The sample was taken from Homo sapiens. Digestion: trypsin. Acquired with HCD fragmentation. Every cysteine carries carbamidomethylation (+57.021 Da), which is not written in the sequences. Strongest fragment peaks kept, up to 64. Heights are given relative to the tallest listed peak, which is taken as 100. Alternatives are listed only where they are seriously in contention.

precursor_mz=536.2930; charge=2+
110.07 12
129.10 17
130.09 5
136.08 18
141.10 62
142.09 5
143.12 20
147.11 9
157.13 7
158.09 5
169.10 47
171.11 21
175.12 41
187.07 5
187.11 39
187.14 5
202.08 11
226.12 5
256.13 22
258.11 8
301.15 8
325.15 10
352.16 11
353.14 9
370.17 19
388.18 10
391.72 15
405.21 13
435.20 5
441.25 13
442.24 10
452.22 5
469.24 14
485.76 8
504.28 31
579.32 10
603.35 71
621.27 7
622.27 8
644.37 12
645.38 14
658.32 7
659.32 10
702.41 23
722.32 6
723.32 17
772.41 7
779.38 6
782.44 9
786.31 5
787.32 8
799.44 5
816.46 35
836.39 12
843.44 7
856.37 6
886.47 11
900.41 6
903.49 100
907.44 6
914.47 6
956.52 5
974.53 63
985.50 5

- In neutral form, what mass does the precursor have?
  1070.571 Da; that is (m/z − 1.00728) times 2.

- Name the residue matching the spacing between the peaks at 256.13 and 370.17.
  The residue matching the gap of 114.04 is asparagine (N), residue mass 114.04.

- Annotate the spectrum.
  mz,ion
903.49,y8
603.35,y5
974.53,y9
141.10,a2
169.10,b2
175.12,y1
816.46,y7
504.28,y4
702.41,y6
256.13,b3
370.17,b4
469.24,b5
405.21,y3
441.25,a5
202.08,int. SN
886.47,y8-NH3
352.16,b4-H2O
388.18,y3-NH3
353.14,b4-NH3
301.15,int. SNV
158.09,y1-NH3
956.52,y9-H2O
799.44,y7-NH3
452.22,b5-NH3

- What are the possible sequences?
  1) PASNVVVTER, probability 0.99

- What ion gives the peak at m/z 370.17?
  Assignment for m/z 370.17: b4, i.e. the first 4 residues (PASN), charge 1+.

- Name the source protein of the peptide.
  Desmoglein-1 (DSG1, Q02413), residues 858 to 867.

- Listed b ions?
  b2, b3, b4 and b5.

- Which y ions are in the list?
  y1, y3, y4, y5, y6, y7, y8 and y9.